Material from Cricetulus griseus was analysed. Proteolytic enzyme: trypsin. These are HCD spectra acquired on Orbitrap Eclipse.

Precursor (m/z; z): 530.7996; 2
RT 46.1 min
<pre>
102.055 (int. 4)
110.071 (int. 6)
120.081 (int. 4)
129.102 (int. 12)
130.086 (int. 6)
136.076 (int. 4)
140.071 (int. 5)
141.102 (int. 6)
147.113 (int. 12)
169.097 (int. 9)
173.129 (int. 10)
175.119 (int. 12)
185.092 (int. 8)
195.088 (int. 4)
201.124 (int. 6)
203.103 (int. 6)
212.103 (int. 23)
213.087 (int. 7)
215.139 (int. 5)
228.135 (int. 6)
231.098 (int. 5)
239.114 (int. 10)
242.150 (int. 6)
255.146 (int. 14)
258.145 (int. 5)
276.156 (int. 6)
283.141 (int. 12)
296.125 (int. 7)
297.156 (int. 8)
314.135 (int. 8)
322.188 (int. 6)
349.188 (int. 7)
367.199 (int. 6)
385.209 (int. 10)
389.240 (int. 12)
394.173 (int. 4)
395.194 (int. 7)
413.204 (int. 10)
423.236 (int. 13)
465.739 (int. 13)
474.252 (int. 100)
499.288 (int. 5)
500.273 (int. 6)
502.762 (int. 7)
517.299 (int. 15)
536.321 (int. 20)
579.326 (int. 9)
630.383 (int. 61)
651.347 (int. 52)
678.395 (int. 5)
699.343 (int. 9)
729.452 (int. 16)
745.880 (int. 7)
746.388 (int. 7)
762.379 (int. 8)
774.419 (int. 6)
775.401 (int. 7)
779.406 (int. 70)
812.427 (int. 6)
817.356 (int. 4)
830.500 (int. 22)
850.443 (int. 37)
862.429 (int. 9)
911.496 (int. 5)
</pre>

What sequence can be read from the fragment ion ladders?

Neutral mass 1059.585 Da (precursor m/z 530.7996, 2+).

In the y series, reading runs from the C-terminus and begins at water plus a proton (19.018):
y1 147.113: +128.095 = K
y2 276.156: +129.043 = E
y3 389.240: +113.084 = L/I
y4 517.299: +128.059 = Q
y5 630.383: +113.084 = L/I
y6 729.452: +99.069 = V
y7 830.500: +101.048 = T
Intact peptide (MH+) less the final y ion: 230.09 = possibly E + T, or M + V

Partial sequence: [230.09 Da]TVLQLEK. Each L may be isoleucine.

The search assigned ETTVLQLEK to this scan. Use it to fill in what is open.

ET weighs 230.090, for the gap of 230.09.
The peptide's calculated mass is 1059.581 Da.

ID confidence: firm, 99%
Ion assignments: a1 (102.055) | y1-H2O (129.102) | y1-NH3 (130.086) | y1 (147.113) | a2 (203.103) | b2-H2O (213.087) | b2 (231.098) | y2-H2O (258.145) | y2 (276.156) | b3-H2O (314.135) | y3 (389.240) | b4-H2O (413.204) | y4-H2O (499.288) | y4-NH3 (500.273) | y4 (517.299) | y5 (630.383) | y6 (729.452) | y7 (830.500)
Looks chimeric with: GGPAQDLTFR (2+, m/z 531.27): y1 (175.119) | b3 (212.103) | b4 (283.141) | y2 (322.188) | y3 (423.236) | y4 (536.321) | y5 (651.347) | y6 (779.406) | y7 (850.443)